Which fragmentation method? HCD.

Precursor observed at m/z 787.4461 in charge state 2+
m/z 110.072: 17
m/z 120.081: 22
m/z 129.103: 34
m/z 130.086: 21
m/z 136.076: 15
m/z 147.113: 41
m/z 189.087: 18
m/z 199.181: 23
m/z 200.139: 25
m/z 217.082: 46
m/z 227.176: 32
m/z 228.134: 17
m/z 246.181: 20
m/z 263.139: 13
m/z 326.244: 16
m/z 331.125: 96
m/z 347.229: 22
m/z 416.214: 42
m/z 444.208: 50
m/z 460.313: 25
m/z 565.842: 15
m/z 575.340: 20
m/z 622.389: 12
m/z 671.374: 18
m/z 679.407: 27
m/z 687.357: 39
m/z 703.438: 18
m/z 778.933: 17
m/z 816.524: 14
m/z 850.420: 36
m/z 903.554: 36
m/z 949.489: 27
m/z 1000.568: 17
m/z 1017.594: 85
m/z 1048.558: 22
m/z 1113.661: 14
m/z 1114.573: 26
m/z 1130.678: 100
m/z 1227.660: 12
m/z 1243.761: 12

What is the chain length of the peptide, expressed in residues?
It contains 14 residues.

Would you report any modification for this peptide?
No modifications to list.

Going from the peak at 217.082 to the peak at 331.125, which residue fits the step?
The separation is 114.043, consistent with asparagine (N) at residue mass 114.043.

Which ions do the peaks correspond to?
y1-H2O = 129.103 | y1-NH3 = 130.086 | y1 = 147.113 | a2 = 189.087 | internal IL-CO = 199.181 | internal NI-CO = 200.139 | b2 = 217.082 | internal IL = 227.176 | internal NI = 228.134 | y2 = 246.181 | b3 = 331.125 | y3 = 347.229 | a4 = 416.214 | b4 = 444.208 | y4 = 460.313 | y10²⁺ = 565.842 | y5 = 575.340 | y11²⁺ = 622.389 | y12²⁺ = 679.407 | y6 = 703.438 | p-NH3²⁺ = 778.933 | y7 = 816.524 | y8 = 903.554 | y9-NH3 = 1000.568 | y9 = 1017.594 | y10-NH3 = 1113.661 | b10 = 1114.573 | y10 = 1130.678 | b11 = 1227.660 | y11 = 1243.761

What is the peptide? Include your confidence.
SENILNSLKDITVK
Estimated probability: 0.99